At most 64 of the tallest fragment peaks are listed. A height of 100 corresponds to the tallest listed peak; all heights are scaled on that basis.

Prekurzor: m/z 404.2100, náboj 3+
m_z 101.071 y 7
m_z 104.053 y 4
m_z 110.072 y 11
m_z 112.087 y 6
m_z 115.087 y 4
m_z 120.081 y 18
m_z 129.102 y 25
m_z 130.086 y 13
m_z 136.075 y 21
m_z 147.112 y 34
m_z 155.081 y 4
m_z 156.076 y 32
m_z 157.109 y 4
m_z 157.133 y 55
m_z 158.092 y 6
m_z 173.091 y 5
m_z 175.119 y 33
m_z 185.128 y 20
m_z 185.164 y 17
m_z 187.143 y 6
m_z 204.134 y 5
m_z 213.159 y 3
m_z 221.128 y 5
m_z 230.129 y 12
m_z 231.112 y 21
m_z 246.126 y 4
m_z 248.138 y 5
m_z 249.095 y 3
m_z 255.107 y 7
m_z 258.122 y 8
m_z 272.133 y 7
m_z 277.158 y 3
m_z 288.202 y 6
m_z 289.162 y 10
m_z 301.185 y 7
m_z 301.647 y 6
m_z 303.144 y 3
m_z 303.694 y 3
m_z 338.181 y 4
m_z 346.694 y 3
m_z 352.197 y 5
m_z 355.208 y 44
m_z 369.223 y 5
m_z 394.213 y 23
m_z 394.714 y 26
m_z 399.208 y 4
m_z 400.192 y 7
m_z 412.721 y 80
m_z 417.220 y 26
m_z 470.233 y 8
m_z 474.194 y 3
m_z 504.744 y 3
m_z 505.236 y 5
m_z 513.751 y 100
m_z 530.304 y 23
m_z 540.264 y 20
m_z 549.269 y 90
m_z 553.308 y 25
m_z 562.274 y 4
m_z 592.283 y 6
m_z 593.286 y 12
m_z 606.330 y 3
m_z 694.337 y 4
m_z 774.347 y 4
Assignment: LASDDRPSPPR (confidence 99%)
Modifications: none
Elemental formula: C50H83N17O18
Precursor mass error: -1.7 ppm
Share of listed intensity explained: 54%
Bonds covered: 8 of 10
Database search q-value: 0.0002
Protein's organism: Homo sapiens
Observed mass: 1209.608 Da
Residues whose order the peaks leave open: S3-D4, P7-S8
Ions assigned:
175.119 → y1
369.223 → y3
553.308 → y5
277.158 → y5++
355.208 → y6++
412.721 → y7++
513.751 → y9++
549.269 → y10++
185.128 → b2
470.233 → b9++
157.109 → y1-H2O
158.092 → y1-NH3
352.197 → y3-NH3
346.694 → y6-NH3++
504.744 → y9-H2O++
505.236 → y9-NH3++
540.264 → y10-H2O++
157.133 → a2
272.133 → internal DR
474.194 → internal SDDR
112.087 → immonium R-NH3

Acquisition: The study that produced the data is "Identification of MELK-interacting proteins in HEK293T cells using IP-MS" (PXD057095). Taxon: Homo sapiens. Sample conditions: strain: HEK293T; material: cell lysate; extract: anti-FLAG immunoprecipitate, 3×FLAG peptide eluate; time: 48 h after transfection. Proteins were subjected to digestion with trypsin. Acquired on Q Exactive HF with HCD.